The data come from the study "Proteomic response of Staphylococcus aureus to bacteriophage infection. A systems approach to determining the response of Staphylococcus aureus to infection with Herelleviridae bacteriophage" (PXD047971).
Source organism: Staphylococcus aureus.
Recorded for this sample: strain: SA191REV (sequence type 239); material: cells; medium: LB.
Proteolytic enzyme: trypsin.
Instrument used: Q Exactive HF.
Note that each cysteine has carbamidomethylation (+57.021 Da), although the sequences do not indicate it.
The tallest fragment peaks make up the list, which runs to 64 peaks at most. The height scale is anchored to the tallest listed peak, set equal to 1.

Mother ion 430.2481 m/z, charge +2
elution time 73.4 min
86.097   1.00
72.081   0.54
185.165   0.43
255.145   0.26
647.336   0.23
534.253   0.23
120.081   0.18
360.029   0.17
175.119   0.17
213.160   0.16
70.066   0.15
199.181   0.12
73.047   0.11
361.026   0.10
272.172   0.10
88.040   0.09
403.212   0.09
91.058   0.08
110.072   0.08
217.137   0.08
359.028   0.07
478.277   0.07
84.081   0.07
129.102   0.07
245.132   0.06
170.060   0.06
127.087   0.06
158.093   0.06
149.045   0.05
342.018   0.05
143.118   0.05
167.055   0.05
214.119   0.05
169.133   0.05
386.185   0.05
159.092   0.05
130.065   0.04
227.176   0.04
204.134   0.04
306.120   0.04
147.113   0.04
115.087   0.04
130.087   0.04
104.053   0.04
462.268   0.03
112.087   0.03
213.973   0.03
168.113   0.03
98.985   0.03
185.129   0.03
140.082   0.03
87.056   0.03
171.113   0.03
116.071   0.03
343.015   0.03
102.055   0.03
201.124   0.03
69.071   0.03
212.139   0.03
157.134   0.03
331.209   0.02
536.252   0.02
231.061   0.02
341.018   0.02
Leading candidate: VLIMMPR
P(correct): 99%
Chemical formula: C38H70N10O8S2; Calculated mass: 858.4820 Da; Precursor mass error: -0.4 ppm; Matched intensity: 62%; Cleavages seen: 5 of 6; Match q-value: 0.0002; Residues whose order the peaks leave open: V1-L2
Fragment matches:
imm P: 70.07
imm V: 72.08
imm L/I: 86.10
imm M: 104.05
imm R-NH3: 112.09
y1-NH3: 158.09
y1: 175.12
a2: 185.17
internal LI-CO: 199.18
b2: 213.16
internal IM-CO: 217.14
internal LI: 227.18
internal IM: 245.13
y2-NH3: 255.15
y2: 272.17
y3-NH3: 386.19
y3: 403.21
y4: 534.25
y5: 647.34